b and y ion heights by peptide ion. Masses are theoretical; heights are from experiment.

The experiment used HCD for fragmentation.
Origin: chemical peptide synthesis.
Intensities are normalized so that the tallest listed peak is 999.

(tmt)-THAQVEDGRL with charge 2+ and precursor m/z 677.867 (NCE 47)
132.102 41 y1
288.203 55 y2
295.151 27 y5 2+
331.218 479 b1
345.224 999 y3
383.724 41 b5 2+
460.251 123 y4
468.277 547 b2
539.314 410 b3
589.294 55 y5
612.320 96 b9 2+
667.372 260 b4
688.362 55 y6
766.441 68 b5
816.421 68 y7
887.458 96 y8
895.484 68 b6
1010.510 55 b7
1024.517 82 y9
1067.532 41 b8

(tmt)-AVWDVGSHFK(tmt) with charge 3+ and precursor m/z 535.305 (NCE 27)
301.207 20 b1
330.705 290 y3 2+
374.221 110 y4 2+
376.276 210 y1
400.276 40 b2
402.732 160 y5 2+
452.266 999 y6 2+
509.780 10 y7 2+
523.344 440 y2
541.285 200 b8 2+
586.355 20 b3
602.819 10 y8 2+
614.819 60 b9 2+
652.353 20 y9 2+
660.403 80 y3
701.382 639 b4
747.435 30 y4
800.450 50 b5
804.457 40 y5
857.472 80 b6
944.504 150 b7

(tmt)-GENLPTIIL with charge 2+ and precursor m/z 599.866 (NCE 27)
132.102 20 y1
245.186 430 y2
358.270 20 y3
530.277 50 b3
556.370 70 y5
643.361 589 b4
841.462 529 b6
954.546 999 b7
1067.630 40 b8

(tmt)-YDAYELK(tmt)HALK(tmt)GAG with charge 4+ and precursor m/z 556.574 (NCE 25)
373.242 150 y6 2+
413.936 50 y8 3+
441.772 230 y7 2+
451.631 350 y9 3+
493.606 669 b8 3+
508.260 130 b2
517.285 999 b9 3+
554.980 509 b10 3+
561.356 280 y4
572.678 260 y12 3+
579.298 120 b3
620.401 90 y8 2+
671.376 360 b7 2+
674.440 390 y5
676.943 40 y9 2+
739.906 150 b8 2+
741.464 40 y10 2+
742.361 60 b4
745.477 220 y6
871.404 90 b5
882.536 80 y7

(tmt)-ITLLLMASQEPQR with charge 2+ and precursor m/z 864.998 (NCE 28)
175.119 210 y1
343.254 679 b1
400.230 619 y3
444.302 410 b2
529.273 80 y4
530.266 20 y9 2+
557.386 539 b3
657.331 70 y5
670.470 669 b4
744.363 210 y6
783.554 619 b5
815.401 340 y7
914.595 350 b6
946.441 549 y8
985.632 270 b7
1059.525 669 y9
1072.664 110 b8
1172.609 490 y10
1200.722 70 b9
1285.693 320 y11
1329.765 390 b10
1386.741 999 y12
1554.876 50 b12